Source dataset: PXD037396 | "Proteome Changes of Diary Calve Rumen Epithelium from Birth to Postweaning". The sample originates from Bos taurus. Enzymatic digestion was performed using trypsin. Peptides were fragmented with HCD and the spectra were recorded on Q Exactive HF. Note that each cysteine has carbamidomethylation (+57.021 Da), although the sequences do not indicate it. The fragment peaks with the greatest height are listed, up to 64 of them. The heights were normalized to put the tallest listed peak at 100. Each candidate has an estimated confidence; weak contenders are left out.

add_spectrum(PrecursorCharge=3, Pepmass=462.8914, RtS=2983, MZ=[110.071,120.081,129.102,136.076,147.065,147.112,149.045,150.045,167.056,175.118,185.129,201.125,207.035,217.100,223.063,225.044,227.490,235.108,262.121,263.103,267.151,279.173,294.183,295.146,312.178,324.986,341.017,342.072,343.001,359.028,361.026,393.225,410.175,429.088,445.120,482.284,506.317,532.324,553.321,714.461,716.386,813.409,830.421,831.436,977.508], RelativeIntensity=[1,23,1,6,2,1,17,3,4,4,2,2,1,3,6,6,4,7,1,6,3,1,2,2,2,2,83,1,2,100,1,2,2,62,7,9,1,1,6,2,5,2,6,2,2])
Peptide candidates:
#1 FDFFNYAGLHR - confident
Modifications: none | Formula: C67H87N17O16 | Precursor error: +0.5 ppm | Intensity explained: 20% | Backbone bonds with an ion: 8 of 10 | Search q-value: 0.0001 | Neutral mass: 1385.652 Da | Residues the ladder does not order: F1-D2, G8-L9
Interpreted peaks: 110.07: imm. H; 120.08: imm. F; 136.08: imm. Y; 175.12: y(1); 235.11: a(2); 263.10: b(2); 295.15: y(2)-NH3; 312.18: y(2); 410.18: b(3); 482.28: y(4); 553.32: y(5); 716.39: y(6); 813.41: y(7)-NH3; 830.42: y(7); 977.51: y(8)